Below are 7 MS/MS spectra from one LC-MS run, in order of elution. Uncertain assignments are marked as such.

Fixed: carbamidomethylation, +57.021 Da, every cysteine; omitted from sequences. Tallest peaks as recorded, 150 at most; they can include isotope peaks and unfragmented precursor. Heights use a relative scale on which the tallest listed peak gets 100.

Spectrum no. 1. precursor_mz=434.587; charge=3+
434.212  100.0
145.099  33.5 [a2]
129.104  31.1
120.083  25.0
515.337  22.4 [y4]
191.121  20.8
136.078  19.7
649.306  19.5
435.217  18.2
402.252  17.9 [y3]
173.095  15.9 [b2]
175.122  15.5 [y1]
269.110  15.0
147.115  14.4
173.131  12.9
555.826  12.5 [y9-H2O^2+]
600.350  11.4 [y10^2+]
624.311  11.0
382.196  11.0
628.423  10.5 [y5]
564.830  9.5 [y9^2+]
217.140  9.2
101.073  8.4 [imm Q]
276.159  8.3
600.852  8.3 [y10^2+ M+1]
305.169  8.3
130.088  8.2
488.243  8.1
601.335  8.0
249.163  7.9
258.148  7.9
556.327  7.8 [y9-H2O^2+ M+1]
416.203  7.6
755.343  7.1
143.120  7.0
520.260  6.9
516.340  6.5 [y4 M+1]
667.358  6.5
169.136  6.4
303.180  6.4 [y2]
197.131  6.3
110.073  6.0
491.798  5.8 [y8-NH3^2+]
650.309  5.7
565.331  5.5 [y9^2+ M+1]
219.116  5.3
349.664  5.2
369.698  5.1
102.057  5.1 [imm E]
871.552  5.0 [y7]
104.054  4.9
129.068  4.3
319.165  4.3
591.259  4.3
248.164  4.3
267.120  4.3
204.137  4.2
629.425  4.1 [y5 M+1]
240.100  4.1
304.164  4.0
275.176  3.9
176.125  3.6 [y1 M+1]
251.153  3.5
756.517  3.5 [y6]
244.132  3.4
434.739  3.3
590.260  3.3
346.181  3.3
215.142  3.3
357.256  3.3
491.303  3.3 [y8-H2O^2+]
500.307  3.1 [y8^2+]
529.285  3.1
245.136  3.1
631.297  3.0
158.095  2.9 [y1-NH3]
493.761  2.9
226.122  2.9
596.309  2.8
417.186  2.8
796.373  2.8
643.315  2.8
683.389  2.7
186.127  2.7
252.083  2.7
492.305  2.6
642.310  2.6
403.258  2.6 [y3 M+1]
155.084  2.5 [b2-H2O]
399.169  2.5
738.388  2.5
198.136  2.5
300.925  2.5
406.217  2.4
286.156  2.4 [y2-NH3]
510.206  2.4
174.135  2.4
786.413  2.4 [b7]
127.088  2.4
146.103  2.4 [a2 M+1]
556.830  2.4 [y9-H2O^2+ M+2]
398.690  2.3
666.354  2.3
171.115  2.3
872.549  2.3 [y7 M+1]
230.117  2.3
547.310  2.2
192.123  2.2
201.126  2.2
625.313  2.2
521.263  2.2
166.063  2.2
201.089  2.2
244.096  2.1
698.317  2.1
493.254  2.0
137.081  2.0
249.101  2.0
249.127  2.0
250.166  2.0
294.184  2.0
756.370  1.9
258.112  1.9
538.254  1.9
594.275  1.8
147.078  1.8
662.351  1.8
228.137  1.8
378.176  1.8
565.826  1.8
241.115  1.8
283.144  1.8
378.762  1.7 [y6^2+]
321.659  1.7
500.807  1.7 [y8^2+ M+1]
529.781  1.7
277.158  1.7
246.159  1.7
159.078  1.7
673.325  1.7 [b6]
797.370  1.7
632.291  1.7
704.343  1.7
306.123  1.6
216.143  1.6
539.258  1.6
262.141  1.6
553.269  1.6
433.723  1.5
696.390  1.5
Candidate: TAEQDKIIVQR via the M+1 peak
Posterior probability: 0.99
Molecular formula: C55H97N17O19
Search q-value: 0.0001
Order taken from the database: none

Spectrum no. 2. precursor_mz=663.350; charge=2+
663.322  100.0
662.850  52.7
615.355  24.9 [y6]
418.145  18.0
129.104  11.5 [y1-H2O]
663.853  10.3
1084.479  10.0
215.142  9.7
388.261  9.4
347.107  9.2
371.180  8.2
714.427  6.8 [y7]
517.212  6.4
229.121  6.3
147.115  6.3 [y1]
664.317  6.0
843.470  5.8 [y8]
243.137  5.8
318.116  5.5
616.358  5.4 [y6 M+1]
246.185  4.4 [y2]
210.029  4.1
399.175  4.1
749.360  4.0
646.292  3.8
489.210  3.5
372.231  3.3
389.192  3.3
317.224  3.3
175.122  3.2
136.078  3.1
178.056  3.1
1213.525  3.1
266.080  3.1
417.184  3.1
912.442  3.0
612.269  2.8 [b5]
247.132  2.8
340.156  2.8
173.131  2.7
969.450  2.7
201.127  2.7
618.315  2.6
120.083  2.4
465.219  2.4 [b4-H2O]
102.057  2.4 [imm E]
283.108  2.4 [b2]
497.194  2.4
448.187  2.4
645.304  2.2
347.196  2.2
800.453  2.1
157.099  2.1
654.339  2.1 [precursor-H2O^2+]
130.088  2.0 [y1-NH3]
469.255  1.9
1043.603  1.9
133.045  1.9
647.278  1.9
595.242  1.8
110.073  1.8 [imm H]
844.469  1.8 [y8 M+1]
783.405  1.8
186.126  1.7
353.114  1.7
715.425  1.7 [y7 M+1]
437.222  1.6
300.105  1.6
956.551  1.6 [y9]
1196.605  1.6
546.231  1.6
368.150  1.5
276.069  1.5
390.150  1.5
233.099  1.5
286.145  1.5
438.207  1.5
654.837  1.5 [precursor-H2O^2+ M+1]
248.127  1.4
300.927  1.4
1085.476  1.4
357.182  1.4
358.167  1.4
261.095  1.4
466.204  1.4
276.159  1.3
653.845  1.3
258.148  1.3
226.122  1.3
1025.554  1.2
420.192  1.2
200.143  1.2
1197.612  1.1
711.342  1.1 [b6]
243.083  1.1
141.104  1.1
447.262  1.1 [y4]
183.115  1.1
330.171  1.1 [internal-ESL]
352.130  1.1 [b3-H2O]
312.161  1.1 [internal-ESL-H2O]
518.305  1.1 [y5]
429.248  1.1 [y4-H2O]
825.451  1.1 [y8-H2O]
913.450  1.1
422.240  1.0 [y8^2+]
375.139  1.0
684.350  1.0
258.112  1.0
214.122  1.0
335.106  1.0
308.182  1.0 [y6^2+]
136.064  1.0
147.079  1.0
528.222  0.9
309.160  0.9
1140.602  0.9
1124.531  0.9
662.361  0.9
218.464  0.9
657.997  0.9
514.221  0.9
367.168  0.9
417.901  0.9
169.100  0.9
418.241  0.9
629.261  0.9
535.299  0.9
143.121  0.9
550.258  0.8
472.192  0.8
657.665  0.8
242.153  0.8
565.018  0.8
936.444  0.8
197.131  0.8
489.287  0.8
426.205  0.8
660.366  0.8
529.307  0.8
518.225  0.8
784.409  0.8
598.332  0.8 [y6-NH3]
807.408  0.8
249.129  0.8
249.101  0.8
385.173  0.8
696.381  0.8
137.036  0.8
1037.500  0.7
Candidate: H(ox)ESLEVPASNVK
Posterior probability: 0.70

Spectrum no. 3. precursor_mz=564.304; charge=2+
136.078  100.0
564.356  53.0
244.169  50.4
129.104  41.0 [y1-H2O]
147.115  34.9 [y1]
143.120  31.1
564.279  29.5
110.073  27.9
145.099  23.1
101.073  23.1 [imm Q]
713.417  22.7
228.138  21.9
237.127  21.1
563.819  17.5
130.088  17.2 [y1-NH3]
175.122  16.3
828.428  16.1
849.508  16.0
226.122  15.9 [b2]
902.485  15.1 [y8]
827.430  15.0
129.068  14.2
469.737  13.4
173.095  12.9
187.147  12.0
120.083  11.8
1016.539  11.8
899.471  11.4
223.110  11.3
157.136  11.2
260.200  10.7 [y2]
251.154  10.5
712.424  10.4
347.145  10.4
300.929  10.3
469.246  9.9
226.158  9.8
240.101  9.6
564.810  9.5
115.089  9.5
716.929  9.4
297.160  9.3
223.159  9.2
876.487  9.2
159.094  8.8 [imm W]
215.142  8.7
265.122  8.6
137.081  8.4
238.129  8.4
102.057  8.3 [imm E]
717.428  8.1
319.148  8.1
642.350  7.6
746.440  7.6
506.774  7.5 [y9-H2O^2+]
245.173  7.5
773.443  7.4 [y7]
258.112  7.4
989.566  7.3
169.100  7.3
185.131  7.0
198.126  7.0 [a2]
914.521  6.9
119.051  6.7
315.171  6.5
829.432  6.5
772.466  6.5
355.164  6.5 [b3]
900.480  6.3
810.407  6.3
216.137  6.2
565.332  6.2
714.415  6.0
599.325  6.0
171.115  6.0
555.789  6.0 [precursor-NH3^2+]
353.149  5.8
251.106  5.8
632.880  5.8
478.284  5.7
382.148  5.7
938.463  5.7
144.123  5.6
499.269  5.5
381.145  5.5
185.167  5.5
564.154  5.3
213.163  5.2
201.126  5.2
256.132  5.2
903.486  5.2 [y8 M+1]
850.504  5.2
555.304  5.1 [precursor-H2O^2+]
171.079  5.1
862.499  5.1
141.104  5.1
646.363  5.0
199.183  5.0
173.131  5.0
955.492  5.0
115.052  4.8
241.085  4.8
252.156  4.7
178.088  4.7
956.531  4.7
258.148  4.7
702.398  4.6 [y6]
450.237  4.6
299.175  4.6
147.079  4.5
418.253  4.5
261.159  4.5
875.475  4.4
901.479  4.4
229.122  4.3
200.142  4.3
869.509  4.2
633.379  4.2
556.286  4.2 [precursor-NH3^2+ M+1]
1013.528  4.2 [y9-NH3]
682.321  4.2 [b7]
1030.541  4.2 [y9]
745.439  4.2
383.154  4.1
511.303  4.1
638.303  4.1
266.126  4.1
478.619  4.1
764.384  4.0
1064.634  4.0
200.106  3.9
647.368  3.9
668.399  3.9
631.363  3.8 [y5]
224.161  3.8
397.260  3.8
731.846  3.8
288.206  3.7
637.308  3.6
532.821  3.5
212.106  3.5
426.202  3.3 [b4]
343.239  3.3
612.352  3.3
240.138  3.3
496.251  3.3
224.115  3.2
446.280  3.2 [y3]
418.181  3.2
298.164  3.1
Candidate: PQEAAANWIK
Posterior probability: 0.75

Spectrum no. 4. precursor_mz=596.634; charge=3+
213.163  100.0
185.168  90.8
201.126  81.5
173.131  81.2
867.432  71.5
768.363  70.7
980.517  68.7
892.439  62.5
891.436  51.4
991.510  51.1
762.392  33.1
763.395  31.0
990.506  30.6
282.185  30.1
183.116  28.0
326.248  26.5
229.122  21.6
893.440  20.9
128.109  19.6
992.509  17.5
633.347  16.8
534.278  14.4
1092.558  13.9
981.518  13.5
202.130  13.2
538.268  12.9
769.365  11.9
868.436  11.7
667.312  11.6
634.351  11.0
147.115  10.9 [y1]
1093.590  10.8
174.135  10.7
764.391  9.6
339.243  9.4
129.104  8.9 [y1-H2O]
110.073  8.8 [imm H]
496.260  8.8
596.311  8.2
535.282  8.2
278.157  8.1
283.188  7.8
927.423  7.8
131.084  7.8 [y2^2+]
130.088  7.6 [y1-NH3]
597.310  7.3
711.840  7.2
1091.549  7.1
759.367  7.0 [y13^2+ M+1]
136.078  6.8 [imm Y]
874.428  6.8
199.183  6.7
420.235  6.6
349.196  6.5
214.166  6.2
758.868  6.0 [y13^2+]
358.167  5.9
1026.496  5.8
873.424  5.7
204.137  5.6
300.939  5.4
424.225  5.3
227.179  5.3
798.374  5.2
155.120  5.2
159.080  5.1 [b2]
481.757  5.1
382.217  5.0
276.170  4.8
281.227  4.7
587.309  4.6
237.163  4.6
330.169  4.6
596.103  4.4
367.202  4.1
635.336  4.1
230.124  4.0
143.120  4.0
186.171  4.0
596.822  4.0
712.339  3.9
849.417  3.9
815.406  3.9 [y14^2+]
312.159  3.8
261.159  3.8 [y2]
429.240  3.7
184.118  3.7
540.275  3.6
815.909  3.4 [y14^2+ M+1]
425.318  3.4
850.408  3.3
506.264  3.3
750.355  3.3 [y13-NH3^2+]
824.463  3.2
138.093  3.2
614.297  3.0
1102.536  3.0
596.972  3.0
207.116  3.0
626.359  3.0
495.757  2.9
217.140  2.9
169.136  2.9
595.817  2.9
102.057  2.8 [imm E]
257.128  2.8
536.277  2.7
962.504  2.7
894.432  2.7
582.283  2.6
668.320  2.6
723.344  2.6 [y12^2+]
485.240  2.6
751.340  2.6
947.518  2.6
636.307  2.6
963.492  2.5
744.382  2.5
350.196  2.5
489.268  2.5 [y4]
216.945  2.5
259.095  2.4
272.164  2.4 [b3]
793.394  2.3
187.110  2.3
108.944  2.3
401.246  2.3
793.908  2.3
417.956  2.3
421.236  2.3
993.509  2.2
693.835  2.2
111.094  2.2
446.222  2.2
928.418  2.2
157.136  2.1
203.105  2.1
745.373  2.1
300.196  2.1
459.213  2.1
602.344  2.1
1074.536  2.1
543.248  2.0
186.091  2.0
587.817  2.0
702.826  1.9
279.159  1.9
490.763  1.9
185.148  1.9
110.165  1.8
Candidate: SAIANAEHNYDLDINK
Posterior probability: 0.30

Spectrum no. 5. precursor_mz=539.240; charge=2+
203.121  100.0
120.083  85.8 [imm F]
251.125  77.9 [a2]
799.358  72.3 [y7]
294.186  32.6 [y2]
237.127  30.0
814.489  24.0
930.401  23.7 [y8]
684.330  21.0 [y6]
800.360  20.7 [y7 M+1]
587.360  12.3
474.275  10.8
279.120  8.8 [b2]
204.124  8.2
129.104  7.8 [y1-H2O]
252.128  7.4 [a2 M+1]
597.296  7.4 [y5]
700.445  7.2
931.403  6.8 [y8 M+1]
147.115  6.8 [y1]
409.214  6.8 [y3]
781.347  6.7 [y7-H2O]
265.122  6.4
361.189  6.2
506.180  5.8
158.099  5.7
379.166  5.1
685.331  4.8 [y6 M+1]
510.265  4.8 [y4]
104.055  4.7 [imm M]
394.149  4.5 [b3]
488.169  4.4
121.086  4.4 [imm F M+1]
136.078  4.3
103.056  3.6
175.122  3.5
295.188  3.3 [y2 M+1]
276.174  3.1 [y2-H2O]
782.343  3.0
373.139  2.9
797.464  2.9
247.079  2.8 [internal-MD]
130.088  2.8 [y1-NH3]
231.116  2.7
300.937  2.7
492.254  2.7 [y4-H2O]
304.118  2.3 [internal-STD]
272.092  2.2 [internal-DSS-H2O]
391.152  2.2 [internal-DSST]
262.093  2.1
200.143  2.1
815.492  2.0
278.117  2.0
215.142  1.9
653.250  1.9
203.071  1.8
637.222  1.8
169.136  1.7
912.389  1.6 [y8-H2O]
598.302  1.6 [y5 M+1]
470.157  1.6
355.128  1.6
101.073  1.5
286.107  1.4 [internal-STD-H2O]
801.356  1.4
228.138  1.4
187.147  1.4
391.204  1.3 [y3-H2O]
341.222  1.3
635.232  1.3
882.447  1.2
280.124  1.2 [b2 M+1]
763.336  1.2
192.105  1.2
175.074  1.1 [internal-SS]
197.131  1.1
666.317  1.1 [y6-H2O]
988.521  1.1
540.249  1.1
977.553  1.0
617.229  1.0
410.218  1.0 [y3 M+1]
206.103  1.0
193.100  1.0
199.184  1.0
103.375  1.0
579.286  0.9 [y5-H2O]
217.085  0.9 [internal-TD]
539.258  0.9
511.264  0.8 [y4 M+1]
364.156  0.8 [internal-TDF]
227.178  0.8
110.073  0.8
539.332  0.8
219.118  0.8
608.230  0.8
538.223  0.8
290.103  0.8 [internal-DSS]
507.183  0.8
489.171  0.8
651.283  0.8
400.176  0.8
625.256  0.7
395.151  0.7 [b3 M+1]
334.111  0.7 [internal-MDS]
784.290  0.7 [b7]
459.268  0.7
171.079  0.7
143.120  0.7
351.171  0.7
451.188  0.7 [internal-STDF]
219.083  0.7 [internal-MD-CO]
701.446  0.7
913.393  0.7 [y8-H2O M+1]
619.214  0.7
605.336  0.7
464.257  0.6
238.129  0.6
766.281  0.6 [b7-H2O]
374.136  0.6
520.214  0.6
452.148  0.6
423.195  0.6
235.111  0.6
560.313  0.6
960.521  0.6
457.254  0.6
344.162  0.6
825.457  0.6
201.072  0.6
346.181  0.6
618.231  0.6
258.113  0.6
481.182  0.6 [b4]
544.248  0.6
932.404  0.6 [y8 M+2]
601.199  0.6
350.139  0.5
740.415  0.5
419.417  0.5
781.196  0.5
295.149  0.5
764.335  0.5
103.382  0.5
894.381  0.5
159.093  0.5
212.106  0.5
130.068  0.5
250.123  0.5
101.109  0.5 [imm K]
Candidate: FMDSSTDFK
Posterior probability: 0.99
Molecular formula: C47H68N10O17S
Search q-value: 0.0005
Source protein: Large ribosomal subunit protein bL31B (rpmE2, A0A1D2LJ72)
Order taken from the database: none

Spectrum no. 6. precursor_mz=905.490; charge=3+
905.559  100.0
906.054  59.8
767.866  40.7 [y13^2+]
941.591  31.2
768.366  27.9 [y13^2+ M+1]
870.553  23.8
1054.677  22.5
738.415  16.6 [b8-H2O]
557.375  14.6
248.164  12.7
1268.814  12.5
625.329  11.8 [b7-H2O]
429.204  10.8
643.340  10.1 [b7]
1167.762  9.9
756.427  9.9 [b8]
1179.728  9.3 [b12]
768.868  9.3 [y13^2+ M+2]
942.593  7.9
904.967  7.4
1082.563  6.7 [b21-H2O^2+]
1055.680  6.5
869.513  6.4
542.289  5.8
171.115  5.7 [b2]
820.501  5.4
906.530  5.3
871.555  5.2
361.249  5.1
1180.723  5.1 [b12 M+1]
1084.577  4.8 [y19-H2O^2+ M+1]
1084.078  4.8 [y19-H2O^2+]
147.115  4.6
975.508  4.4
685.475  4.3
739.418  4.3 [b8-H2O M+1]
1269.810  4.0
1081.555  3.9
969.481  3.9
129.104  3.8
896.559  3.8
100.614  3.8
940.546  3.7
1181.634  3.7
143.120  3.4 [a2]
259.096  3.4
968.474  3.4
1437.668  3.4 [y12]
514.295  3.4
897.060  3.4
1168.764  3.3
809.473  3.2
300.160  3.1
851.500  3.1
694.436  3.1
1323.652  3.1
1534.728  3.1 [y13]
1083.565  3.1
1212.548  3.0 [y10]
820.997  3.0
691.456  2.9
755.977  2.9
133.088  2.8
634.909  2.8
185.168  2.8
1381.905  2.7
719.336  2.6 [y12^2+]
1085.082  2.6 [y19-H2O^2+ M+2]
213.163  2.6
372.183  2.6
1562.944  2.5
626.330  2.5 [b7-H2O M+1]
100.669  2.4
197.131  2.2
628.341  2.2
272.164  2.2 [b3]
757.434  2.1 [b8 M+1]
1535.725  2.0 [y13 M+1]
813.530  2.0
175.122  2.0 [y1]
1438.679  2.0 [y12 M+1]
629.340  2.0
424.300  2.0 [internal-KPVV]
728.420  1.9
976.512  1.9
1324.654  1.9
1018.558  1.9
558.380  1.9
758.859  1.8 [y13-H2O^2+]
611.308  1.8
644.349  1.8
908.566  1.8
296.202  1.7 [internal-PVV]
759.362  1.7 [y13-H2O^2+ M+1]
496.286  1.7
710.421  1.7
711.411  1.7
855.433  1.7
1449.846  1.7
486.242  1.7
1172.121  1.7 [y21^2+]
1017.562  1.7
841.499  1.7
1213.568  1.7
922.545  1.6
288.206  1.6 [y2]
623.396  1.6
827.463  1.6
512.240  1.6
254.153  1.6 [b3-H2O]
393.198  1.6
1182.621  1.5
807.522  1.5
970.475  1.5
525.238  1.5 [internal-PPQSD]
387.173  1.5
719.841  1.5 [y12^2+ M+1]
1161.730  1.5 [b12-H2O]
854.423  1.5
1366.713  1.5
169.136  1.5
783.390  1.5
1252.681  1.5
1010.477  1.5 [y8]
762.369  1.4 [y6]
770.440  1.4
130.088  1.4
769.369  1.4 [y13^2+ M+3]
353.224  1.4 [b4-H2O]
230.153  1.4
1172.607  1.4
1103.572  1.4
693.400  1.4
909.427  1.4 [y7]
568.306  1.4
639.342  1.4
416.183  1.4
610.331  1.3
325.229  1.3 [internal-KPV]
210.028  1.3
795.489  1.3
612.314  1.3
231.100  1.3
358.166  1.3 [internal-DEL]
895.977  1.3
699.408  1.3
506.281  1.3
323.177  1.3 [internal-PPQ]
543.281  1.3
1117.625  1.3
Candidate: IGTVGTNIKPVVPPQSDTFETDELR via the M+1 peak
Posterior probability: 0.90
Molecular formula: C119H193N31O41
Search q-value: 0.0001
Order taken from the database: I1-G2, G5-N7, K9-V12, P14-Q15, S16-D17, E20-E23

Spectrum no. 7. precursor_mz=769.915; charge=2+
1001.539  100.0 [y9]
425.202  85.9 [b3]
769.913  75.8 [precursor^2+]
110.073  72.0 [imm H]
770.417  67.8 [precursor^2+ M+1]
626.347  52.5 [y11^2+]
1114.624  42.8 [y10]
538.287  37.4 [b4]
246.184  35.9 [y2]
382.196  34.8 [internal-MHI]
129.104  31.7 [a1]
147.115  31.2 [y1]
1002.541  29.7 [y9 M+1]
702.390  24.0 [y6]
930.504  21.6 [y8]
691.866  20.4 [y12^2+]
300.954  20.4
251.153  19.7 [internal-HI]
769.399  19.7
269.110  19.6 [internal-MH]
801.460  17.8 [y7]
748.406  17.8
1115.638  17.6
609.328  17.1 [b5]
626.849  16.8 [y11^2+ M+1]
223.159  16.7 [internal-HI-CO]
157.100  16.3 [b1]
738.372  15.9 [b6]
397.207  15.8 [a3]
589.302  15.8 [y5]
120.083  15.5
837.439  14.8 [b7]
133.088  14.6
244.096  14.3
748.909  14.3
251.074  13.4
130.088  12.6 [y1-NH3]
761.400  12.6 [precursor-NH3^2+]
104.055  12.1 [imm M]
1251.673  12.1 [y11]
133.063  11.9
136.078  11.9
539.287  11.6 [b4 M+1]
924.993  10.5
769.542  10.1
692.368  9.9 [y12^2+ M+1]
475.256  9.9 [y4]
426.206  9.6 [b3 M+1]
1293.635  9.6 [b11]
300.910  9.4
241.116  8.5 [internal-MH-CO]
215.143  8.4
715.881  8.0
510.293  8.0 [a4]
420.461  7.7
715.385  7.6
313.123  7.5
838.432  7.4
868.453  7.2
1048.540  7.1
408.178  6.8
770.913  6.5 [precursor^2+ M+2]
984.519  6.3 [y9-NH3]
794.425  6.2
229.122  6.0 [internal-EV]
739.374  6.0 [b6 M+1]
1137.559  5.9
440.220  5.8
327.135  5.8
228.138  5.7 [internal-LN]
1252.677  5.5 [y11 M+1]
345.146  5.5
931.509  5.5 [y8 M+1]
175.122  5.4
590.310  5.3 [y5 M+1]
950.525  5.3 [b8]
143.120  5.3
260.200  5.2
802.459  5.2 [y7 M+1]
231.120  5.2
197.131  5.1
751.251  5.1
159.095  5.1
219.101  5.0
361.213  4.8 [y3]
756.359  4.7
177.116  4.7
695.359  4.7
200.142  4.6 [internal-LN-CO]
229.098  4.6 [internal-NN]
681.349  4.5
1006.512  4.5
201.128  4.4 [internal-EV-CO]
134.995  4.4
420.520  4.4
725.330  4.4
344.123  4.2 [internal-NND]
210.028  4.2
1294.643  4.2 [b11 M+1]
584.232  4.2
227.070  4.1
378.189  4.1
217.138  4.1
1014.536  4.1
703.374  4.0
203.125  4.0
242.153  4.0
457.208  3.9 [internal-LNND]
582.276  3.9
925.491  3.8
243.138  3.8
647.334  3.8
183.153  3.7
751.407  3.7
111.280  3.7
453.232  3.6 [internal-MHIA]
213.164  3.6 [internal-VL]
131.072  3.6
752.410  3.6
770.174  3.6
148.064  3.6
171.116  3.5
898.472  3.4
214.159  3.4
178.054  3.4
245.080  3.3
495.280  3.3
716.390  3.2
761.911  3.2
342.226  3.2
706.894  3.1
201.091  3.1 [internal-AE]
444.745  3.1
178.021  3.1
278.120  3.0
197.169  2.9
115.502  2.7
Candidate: (carb)-IMHIAEVLNNDVK
Posterior probability: 0.90
Molecular formula: C66H111N19O21S
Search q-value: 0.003
Source protein: Iron-sulfur oxidase component (lutA, A0A1D2K8Z4)
Order taken from the database: none

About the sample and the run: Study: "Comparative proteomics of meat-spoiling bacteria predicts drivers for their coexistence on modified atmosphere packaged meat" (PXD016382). Sample details: material: bacterial cells; medium: meat simulation medium; time: exponential growth phase. The peptides come from proteins digested with trypsin. The peptide ions were fragmented by HCD; the mass spectrometer was Q Exactive HF-X.